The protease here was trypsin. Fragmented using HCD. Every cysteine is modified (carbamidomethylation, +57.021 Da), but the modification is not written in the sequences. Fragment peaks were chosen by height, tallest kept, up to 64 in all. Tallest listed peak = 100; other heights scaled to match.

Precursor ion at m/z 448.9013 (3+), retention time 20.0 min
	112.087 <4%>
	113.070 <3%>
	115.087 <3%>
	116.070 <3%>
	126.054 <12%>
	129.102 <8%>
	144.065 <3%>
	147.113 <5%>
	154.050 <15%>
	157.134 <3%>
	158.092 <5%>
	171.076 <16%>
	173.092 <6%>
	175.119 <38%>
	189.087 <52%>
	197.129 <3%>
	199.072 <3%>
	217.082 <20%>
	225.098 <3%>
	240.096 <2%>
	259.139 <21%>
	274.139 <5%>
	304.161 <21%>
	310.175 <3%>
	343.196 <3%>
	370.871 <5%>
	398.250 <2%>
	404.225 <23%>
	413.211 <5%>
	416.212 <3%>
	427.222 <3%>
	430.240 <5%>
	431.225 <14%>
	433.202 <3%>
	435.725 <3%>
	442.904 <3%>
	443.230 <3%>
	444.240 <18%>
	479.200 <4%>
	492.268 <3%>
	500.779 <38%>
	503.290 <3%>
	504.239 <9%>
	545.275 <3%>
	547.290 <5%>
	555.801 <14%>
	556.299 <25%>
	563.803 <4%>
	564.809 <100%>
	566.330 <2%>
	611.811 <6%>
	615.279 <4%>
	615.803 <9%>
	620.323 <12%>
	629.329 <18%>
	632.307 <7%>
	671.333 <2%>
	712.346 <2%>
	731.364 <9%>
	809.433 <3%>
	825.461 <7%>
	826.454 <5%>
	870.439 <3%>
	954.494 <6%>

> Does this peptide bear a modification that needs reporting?
None to report.

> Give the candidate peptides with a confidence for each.
SEQIRVQAEER
Confidence: confident
Alternatives: nothing close

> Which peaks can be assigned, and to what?
y9++ 564.809 | a2 189.087 | y1 175.119 | y8++ 500.779 | y9-NH3++ 556.299 | y2 304.161 | b2 217.082 | y10++ 629.329 | y7++ 444.240 | y9-H2O++ 555.801 | y10-H2O++ 620.323 | y6 731.364 | y4 504.239 | y5 632.307 | y1-NH3 158.092 | imm R-NH3 112.087 | y5-NH3 615.279 | y8-NH3++ 492.268 | b2-H2O 199.072 | y7-NH3 870.439 | y7-NH3++ 435.725 | p-NH3+++ 443.230 | y3 433.202 | internal-QIR 398.250

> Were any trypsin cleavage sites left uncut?
The enzyme failed to cut after R5, giving a count of 1.

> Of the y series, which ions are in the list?
y1, y2, y3, y4, y5, y6, y7, y8, y9 and y10.

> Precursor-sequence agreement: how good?
Error +2.0 ppm vs. calculated m/z 448.9004.

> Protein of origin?
ATPase family AAA domain-containing protein 3A (Atad3a, Q925I1, Mus musculus), residues 104 to 114.